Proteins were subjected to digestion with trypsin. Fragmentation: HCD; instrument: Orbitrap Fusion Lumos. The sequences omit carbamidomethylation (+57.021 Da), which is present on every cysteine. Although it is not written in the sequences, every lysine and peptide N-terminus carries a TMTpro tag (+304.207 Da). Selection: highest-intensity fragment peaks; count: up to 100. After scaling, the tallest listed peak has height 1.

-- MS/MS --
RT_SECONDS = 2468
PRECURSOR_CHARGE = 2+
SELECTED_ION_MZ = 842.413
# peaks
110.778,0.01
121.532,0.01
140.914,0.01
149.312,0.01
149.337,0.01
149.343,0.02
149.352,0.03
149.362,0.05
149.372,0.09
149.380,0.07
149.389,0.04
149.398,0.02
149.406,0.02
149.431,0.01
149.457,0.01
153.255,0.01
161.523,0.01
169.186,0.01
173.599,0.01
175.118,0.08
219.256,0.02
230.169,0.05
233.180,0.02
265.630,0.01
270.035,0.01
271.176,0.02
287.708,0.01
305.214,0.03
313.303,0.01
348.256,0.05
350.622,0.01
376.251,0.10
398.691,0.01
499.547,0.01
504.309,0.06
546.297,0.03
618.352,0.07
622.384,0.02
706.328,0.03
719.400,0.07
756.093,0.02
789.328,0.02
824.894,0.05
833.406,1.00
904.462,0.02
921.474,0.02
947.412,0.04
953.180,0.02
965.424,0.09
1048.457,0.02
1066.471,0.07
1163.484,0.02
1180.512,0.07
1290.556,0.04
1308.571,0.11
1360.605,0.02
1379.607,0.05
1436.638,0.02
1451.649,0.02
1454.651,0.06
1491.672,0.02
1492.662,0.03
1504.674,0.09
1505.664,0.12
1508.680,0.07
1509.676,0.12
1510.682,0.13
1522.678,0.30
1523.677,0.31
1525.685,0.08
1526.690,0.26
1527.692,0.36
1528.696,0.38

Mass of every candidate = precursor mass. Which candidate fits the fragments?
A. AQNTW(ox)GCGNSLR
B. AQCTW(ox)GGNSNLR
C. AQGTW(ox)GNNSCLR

Answer: A, AQNTW(ox)GCGNSLR. The b and y ion matches total 12 for A, 5 for B and 6 for C.

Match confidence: 0.90
Peak identities: 833.406 is precursor-H2O(2+) | 1308.571 is y11 | 376.251 is b1 | 965.424 is y8 | 175.118 is y1 | 719.400 is b4 | 1180.512 is y10 | 618.352 is b3 | 1066.471 is y9 | 504.309 is b2 | 348.256 is a1 | 947.412 is y8-H2O | 1290.556 is y11-H2O | 305.214 is intact tag | 706.328 is y6 | 546.297 is y5 | 921.474 is b5 | 1048.457 is y9-H2O | 1163.484 is y10-NH3 | 271.176 is y2-NH3